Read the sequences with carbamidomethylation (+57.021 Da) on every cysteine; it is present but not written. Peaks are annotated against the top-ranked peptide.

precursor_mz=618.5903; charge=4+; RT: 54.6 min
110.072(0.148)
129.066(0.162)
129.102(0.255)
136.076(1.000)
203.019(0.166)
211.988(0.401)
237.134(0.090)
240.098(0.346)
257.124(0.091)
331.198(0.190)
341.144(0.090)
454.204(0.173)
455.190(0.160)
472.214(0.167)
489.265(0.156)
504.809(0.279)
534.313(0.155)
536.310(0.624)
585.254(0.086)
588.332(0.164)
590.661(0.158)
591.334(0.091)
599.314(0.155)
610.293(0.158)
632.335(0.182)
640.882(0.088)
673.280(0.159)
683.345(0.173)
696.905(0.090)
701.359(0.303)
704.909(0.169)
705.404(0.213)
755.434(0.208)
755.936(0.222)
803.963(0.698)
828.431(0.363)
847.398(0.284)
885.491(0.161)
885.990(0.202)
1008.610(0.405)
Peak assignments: imm Y at 136.076, y(16)++ at 803.963, y(16)+++ at 536.310, y(10) at 1008.610, y(10)++ at 504.809, y(1)-H2O at 129.102, y(15)++ 13C at 755.936, y(14)++ 13C at 705.404, y(15)++ at 755.434, y(17)++ 13C at 885.990, y(3) at 331.198, y(14)++ at 704.909, y(6) at 588.332, y(17)++ at 885.491, y(17)+++ at 590.661, y(5) at 489.265, internal PTQSGK at 599.314, y(13)++ at 640.882
Shortlist:
- ESQKTKYPTQSGKPPLLVSAPSK [probable]
Mods: none
Theoretical neutral mass: 2470.3431 Da
Bonds covered: 9 of 22
Source protein: ATP-dependent RNA helicase DDX24 (DDX24, Q9GZR7)
Protein's organism: Homo sapiens

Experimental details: Source species: Homo sapiens. Experimental condition: strain: U2OS; material: cells; method: Q Exactive HF. Acquired with HCD fragmentation.